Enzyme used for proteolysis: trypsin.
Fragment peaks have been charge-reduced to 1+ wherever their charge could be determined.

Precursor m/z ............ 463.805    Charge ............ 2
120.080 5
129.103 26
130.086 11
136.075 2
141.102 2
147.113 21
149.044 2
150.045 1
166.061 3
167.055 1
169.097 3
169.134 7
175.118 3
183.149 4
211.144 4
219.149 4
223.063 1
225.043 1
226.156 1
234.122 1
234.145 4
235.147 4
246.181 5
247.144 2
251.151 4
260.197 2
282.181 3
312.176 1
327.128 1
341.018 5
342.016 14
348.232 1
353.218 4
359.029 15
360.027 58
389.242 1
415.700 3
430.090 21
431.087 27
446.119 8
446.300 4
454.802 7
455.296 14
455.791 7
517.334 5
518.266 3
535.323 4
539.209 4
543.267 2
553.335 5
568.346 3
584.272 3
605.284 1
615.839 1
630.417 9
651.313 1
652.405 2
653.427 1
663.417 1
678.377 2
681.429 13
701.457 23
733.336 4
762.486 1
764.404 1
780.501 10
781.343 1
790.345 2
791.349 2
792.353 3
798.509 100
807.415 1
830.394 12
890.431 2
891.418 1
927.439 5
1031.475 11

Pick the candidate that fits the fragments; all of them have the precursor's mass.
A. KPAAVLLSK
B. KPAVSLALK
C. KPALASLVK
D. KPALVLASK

Candidate C: KPALASLVK.

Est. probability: 99%
Marked peaks: y1 +K at 147.113, y2 +V at 246.181, y4 +SL at 446.300, y5 +A at 517.334, y6 +L at 630.417, y7 +A at 701.457, y8 +P at 798.509, b2 +KP at 226.156, b6 at 568.346, b7 +L at 681.429, b8 +V at 780.501, y1-H2O at 129.103, y1-NH3 at 130.086, b7-H2O at 663.417, b8-H2O at 762.486, precursor-H2O^2 at 454.802, precursor-NH3^2 at 455.296, internal PA-CO at 141.102, internal PA at 169.097, internal PAL at 282.181, internal PALA at 353.218, internal PALASL at 553.335